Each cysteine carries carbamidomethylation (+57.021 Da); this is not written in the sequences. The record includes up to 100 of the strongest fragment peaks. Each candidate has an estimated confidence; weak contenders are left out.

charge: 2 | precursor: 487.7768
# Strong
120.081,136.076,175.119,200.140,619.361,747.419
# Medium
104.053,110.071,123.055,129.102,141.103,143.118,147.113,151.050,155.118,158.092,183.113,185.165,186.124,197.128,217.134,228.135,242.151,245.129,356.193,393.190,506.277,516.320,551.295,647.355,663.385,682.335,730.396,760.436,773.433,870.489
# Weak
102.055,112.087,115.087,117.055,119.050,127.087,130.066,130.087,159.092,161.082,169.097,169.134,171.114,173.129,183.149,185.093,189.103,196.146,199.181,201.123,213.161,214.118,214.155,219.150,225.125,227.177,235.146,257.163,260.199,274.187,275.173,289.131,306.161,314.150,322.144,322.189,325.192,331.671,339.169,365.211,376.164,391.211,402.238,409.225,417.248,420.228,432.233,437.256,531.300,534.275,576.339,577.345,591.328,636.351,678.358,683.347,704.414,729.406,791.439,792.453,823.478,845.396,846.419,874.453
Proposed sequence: NLQILSMR (secure)
Mods: none
Molecular formula: C41H75N13O12S
Calculated mass: 973.5379 Da
Intensity explained: 36%
Marked peaks: y1 at 175.12; y2 at 306.16; y3 at 393.19; y4 at 506.28; y5 at 619.36; y6 at 747.42; b2 at 228.14; b3 at 356.19; y1-NH3 at 158.09; y2-NH3 at 289.13; y3-NH3 at 376.16; y4-NH3²⁺ at 245.13; y6-H2O at 729.41; y6-NH3 at 730.40; y6-H2O²⁺ at 365.21; b3-NH3 at 339.17; a2 at 200.14; imm(M) at 104.05; imm(R-NH3) at 112.09

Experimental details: The sample originates from Bombyx mori. Sample conditions: material: whole animal; time: egg, freshly laid (white); stage: egg. The proteins underwent trypsin digestion. Which instrument and fragmentation? Orbitrap Exploris 480 and HCD.